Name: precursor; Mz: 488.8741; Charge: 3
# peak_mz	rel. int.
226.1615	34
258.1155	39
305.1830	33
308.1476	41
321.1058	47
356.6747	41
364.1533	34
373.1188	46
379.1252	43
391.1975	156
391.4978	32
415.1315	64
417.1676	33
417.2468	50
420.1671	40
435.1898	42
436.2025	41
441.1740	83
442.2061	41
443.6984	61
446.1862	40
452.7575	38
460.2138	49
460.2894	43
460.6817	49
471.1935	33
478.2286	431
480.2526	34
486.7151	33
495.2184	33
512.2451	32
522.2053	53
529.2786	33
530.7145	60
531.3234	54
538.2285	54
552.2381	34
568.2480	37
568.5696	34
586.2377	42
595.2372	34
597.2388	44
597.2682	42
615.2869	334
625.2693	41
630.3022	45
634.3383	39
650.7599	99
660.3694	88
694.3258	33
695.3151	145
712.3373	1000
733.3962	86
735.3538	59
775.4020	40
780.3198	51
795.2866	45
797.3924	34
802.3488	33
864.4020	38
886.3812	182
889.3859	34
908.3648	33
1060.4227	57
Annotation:
y3+ +TDR	391.20
y4+ +S	478.23
y5+ +H	615.29
y5++	308.15
y6+ +P	712.34
y6++	356.67
y7+ +C[Propionamide]	886.38
y7++	443.70
y8+ +C[Propionamide]	1060.42
y8++	530.71
y9++ +E	595.24
y4-H2O+	460.21
y5-H2O+	597.27
y6-H2O+	694.33
y6-NH3+	695.32
y7-NH3++	435.19
y8-NH3++	522.21
y9-H2O++	586.24
y10-NH3++	650.76
int. HSTD	441.17
int. PHSTD	538.23
Candidate sequences:
1. FQEC[Propionamide]C[Propionamide]PHSTDR, confident
Mods: propionamide on C4 and propionamide on C5 | Precursor error: +5.7 ppm | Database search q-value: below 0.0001 | Protein match: Heterogeneous nuclear ribonucleoprotein K (HNRNPK, P61978) | Organism: Homo sapiens

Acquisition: Sample from Homo sapiens. Experimental condition: material: cerebral cortex; clinical group: Alzheimer disease; extract: sarkosyl-insoluble fraction. Proteins were cut into peptides with trypsin. These spectra were measured on timsTOF Pro.